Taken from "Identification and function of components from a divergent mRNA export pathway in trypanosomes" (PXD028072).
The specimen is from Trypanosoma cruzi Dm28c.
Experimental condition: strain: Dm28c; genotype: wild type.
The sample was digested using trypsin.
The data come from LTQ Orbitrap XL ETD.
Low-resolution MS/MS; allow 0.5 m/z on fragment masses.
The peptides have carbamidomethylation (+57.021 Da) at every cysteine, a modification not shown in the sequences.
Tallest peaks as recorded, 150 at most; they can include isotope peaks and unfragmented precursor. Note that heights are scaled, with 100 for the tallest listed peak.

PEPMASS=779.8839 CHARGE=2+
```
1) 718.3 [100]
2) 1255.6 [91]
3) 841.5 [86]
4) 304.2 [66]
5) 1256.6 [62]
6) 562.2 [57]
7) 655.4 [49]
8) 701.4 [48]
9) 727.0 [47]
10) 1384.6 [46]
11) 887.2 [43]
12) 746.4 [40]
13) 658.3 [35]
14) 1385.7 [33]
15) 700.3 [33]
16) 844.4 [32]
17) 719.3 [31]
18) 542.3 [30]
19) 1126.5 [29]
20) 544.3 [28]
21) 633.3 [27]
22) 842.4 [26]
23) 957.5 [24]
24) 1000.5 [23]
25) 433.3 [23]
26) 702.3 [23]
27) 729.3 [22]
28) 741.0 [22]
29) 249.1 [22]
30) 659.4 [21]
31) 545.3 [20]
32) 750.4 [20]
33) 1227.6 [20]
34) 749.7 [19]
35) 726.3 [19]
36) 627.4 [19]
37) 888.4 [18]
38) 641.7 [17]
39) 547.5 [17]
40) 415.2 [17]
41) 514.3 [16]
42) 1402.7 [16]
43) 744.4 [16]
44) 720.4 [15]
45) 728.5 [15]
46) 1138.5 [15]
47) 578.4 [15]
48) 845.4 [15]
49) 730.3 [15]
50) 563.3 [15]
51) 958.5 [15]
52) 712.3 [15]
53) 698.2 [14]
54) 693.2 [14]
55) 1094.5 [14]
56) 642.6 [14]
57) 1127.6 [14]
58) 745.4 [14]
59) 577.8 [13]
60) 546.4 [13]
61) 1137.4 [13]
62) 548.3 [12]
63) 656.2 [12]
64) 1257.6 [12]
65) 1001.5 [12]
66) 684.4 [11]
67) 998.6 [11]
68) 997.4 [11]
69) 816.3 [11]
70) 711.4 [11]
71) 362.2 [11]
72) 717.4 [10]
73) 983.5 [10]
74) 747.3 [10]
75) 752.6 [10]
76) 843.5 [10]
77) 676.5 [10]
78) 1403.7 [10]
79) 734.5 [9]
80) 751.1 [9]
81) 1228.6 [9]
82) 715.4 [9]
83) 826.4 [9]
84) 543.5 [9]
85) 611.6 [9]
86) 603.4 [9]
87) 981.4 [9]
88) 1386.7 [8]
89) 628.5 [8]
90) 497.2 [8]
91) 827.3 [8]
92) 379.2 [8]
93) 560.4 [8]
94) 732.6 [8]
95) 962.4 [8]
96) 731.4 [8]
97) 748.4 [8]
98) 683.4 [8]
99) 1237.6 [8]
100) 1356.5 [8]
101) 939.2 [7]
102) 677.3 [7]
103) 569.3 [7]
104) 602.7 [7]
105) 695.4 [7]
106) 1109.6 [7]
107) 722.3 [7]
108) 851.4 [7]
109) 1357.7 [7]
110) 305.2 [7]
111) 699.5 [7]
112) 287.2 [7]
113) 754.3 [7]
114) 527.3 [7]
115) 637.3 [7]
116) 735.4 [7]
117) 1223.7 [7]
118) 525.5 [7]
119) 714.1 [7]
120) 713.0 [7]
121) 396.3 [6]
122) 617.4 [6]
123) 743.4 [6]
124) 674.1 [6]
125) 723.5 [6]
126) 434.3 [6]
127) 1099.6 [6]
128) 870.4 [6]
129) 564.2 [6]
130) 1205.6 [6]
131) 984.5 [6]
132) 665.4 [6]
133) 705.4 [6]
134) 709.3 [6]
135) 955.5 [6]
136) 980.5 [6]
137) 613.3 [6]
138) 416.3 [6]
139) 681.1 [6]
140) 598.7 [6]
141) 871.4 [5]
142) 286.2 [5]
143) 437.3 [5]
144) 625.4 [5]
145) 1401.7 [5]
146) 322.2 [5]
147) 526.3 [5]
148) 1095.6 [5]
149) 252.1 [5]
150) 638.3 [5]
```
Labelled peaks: 304.2: y2+ +ER, 433.3: y3+ +E, 562.2: y4+ +E, 718.3: y5+ +R, 577.8: y9++, 542.3: b4+, 655.4: b5+ +L, 726.3: b6+ +A, 841.5: b7+ +D, 997.4: b8+ +R, 1126.5: b9+ +E, 1255.6: b10+ +E, 1384.6: b11+ +E, 286.2: y2-H2O+, 287.2: y2-NH3+, 415.2: y3-H2O+, 544.3: y4-H2O+, 816.3: y6-NH3+, 637.3: b5-H2O+, 709.3: b6-NH3+, 980.5: b8-NH3+, 1109.6: b9-NH3+, 1237.6: b10-H2O+, 249.1: a2+, 514.3: a4+, 627.4: a5+, 1227.6: a10+, 416.3: y3-H2O+ 13C, 434.3: y3+ 13C, 543.5: b4+ 13C, 563.3: y4+ 13C, 656.2: b5+ 13C, 719.3: y5+ 13C, 842.4: b7+ 13C, 1127.6: b9+ 13C, 1256.6: b10+ 13C, 1385.7: b11+ 13C
Rank 1: YIQHLADREEER
Probability: 0.50
Could also be: YLQHLADREEER - 0.50
Neutral mass: 1557.753 Da